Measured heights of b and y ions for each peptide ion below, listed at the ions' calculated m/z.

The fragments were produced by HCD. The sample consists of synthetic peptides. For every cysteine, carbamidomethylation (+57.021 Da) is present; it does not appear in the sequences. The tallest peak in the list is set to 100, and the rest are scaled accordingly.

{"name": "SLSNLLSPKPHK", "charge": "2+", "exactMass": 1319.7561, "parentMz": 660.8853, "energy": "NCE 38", "ions": [[147.113, 13, "y1"], [201.123, 56, "b2"], [284.172, 18, "y2"], [288.155, 9, "b3"], [347.206, 2, "y6^2"], [381.224, 100, "y3"], [402.198, 10, "b4"], [509.319, 9, "y4"], [515.282, 16, "b5"], [517.311, 2, "y9^2"], [519.303, 2, "b10^2"], [560.827, 1, "y10^2"], [606.372, 35, "y5"], [628.366, 1, "b6"], [693.404, 40, "y6"], [806.488, 31, "y7"], [919.572, 9, "y8"], [1033.615, 6, "y9"], [1120.647, 14, "y10"], [1174.658, 2, "b11"]]}

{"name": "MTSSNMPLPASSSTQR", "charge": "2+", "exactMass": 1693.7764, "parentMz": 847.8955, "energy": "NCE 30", "ions": [[175.119, 4, "y1"], [233.095, 5, "b2"], [303.178, 1, "y2"], [320.127, 1, "b3"], [404.225, 1, "y3"], [407.159, 1, "b4"], [417.209, 6, "y8^2"], [491.257, 2, "y4"], [521.202, 8, "b5"], [522.278, 1, "y10^2"], [578.289, 3, "y5"], [587.798, 1, "y11^2"], [652.243, 8, "b6"], [665.321, 7, "y6"], [736.358, 2, "y7"], [749.296, 1, "b7"], [833.411, 55, "y8"], [862.380, 1, "b8"], [946.495, 5, "y9"], [1043.548, 100, "y10"], [1174.589, 9, "y11"], [1204.534, 1, "b12"], [1288.631, 4, "y12"], [1375.663, 2, "y13"], [1462.695, 1, "y14"]]}

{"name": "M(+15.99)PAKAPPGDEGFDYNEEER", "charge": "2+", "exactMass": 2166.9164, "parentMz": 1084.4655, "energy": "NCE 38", "ions": [[175.119, 11, "y1"], [245.095, 71, "b2"], [304.162, 20, "y2"], [316.133, 59, "b3"], [433.204, 16, "y3"], [444.228, 23, "b4"], [515.265, 48, "b5"], [676.290, 10, "y5"], [778.810, 23, "y13^2"], [827.337, 88, "y14^2"], [839.353, 100, "y6"], [954.380, 20, "y7"], [1158.470, 34, "y9"], [1287.512, 60, "y10"], [1402.539, 7, "y11"], [1459.561, 22, "y12"], [1556.614, 20, "y13"], [1653.666, 42, "y14"]]}

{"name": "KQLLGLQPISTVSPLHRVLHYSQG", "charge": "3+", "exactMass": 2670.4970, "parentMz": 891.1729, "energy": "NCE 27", "ions": [[204.098, 15, "y2"], [257.161, 15, "b2"], [291.130, 9, "y3"], [370.245, 30, "b3"], [454.193, 9, "y4"], [483.329, 23, "b4"], [540.350, 7, "b5"], [591.252, 27, "y5"], [653.434, 20, "b6"], [653.854, 14, "y11^2"], [697.370, 20, "y12^2"], [704.336, 6, "y6"], [781.493, 29, "b7"], [797.428, 24, "y14^2"], [840.944, 13, "y15^2"], [946.013, 100, "y17^2"], [959.506, 12, "y8"], [984.591, 9, "b18^2"], [1010.042, 26, "y18^2"], [1041.133, 38, "b19^2"], [1066.584, 13, "y19^2"], [1095.095, 81, "y20^2"], [1109.663, 24, "b20^2"], [1151.637, 50, "y21^2"], [1191.194, 7, "b21^2"], [1208.179, 52, "y22^2"], [1234.710, 10, "b22^2"], [1272.208, 24, "y23^2"], [1306.702, 18, "y11"], [1393.734, 14, "y12"]]}

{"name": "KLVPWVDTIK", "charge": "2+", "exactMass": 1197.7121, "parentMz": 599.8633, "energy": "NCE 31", "ions": [[147.113, 6, "y1"], [242.186, 7, "b2"], [260.197, 2, "y2"], [341.255, 29, "b3"], [361.245, 6, "y3"], [429.740, 9, "y7^2"], [438.307, 1, "b4"], [470.269, 1, "b8^2"], [476.271, 6, "y4"], [479.274, 3, "y8^2"], [575.340, 5, "y5"], [624.387, 1, "b5"], [723.455, 1, "b6"], [761.419, 5, "y6"], [838.482, 2, "b7"], [858.472, 100, "y7"], [939.530, 4, "b8"], [957.540, 26, "y8"], [1052.614, 2, "b9"], [1070.625, 11, "y9"]]}

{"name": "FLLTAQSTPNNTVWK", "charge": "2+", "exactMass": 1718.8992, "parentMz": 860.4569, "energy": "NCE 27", "ions": [[147.113, 27, "y1"], [261.160, 84, "b2"], [333.192, 30, "y2"], [374.244, 18, "b3"], [546.329, 11, "b5"], [858.447, 100, "y7"], [959.495, 34, "y8"], [1046.526, 73, "y9"], [1174.585, 55, "y10"], [1245.622, 54, "y11"], [1346.670, 48, "y12"], [1459.754, 18, "y13"]]}

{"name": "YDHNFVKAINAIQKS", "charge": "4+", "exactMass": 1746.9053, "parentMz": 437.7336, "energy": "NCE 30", "ions": [[106.050, 27, "y1"], [234.145, 60, "y2"], [238.147, 19, "y4^2"], [362.203, 100, "y3"], [416.156, 21, "b3"], [475.287, 41, "y4"], [486.795, 5, "y9^2"], [488.238, 40, "b8^2"], [528.955, 6, "y14^3"], [530.199, 15, "b4"], [544.780, 19, "b9^2"], [546.325, 24, "y5"], [601.801, 17, "b10^2"], [637.320, 43, "b11^2"], [677.268, 39, "b5"], [776.336, 63, "b6"], [904.431, 7, "b7"], [975.468, 11, "b8"]]}

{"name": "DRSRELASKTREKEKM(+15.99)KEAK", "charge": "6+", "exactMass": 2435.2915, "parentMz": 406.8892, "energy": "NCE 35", "ions": [[147.113, 52, "y1"], [218.150, 48, "y2"], [258.138, 20, "b4^2"], [322.659, 100, "b5^2"], [347.193, 16, "y3"], [375.713, 6, "y6^2"], [379.201, 97, "b6^2"], [382.207, 12, "b10^3"], [414.720, 60, "b7^2"], [434.241, 10, "b11^3"], [458.236, 72, "b8^2"], [465.254, 15, "y11^3"], [477.255, 13, "b12^3"], [504.281, 14, "y8^2"], [519.953, 22, "b13^3"], [522.283, 19, "b9^2"], [536.963, 22, "y13^3"]]}

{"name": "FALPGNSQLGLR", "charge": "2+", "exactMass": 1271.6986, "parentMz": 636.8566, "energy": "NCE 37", "ions": [[175.119, 8, "y1"], [219.113, 43, "b2"], [288.203, 1, "y2"], [332.197, 1, "b3"], [345.224, 9, "y3"], [458.309, 8, "y4"], [471.262, 35, "y9^2"], [527.804, 2, "y10^2"], [586.367, 5, "y5"], [673.399, 11, "y6"], [787.442, 12, "y7"], [844.464, 41, "y8"], [941.516, 100, "y9"], [1054.600, 5, "y10"], [1125.637, 1, "y11"]]}